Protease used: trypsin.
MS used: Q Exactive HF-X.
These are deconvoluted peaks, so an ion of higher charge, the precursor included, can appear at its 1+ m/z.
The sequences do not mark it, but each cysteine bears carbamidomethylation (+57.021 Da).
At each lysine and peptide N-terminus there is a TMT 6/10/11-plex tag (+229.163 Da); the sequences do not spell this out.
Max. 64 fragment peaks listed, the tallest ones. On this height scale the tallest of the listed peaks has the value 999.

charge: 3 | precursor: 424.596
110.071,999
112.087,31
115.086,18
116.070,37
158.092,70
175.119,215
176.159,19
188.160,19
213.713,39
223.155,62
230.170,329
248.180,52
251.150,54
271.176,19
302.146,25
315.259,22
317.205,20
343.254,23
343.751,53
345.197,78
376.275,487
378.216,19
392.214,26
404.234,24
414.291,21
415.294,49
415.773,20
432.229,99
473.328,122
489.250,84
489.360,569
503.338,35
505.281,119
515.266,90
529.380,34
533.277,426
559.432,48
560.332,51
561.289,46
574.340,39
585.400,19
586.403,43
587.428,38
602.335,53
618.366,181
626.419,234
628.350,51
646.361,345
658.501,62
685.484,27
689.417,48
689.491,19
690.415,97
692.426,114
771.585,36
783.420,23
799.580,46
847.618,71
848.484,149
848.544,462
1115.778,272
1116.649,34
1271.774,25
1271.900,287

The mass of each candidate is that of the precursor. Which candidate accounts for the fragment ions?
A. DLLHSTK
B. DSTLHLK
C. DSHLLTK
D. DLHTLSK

B, which is DSTLHLK.

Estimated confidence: 98%
Peaks accounted for: y1 = 376.28, y2 = 489.36, y3 = 626.42, b1 = 345.20, b2 = 432.23, b3 = 533.28, b4 = 646.36, b5 = 783.42, b5++ = 392.21, b3-H2O = 515.27, b4-H2O = 628.35, a1 = 317.21, a2 = 404.23, a3 = 505.28, a4 = 618.37, prec = 1271.77, int. LH-CO = 223.16, int. LH = 251.15, immonium H = 110.07, tag ion = 230.17